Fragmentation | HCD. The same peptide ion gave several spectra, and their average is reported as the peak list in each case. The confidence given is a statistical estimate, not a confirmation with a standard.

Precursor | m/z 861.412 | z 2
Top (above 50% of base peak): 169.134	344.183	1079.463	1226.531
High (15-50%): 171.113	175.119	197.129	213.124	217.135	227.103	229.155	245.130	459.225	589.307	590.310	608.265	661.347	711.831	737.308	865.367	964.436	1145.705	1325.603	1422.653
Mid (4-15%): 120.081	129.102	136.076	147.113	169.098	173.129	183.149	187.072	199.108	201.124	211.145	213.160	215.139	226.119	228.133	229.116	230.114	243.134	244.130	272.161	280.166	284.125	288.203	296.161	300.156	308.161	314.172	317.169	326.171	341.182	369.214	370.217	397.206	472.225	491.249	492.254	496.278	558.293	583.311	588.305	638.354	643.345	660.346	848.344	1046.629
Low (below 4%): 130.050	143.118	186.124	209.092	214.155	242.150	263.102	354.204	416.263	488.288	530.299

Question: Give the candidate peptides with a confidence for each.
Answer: LGEPVFDVQEC(+57.02)QI(+31.99)R
Match confidence: confident

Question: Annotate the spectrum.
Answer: 120.08 (immonium F), 143.12 (a2), 171.11 (b2), 175.12 (y1), 272.16 (a3), 284.13 (int GEP), 300.16 (b3), 308.16 (int EPV-H2O), 326.17 (int EPV), 369.21 (a4), 397.21 (b4), 459.23 (int PVFD), 496.28 (b5), 558.29 (int PVFDV), 608.27 (y4), 643.35 (b6), 711.83 (y11++), 737.31 (y5), 848.34 (y6-NH3), 865.37 (y6), 964.44 (y7), 1079.46 (y8), 1226.53 (y9), 1325.60 (y10), 1422.65 (y11)

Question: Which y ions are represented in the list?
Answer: y1, y4, y5, y6, y7, y8, y9, y10 and y11.

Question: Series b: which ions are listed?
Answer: b2, b3, b4, b5 and b6.

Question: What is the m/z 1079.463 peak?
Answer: m/z 1079.463 is assigned as y8, that is, the last 8 residues (DVQECQIR), charge 1+.

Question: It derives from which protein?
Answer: DNA-directed RNA polymerase subunit beta (rpoB, P0A8V2), residues 75 to 88.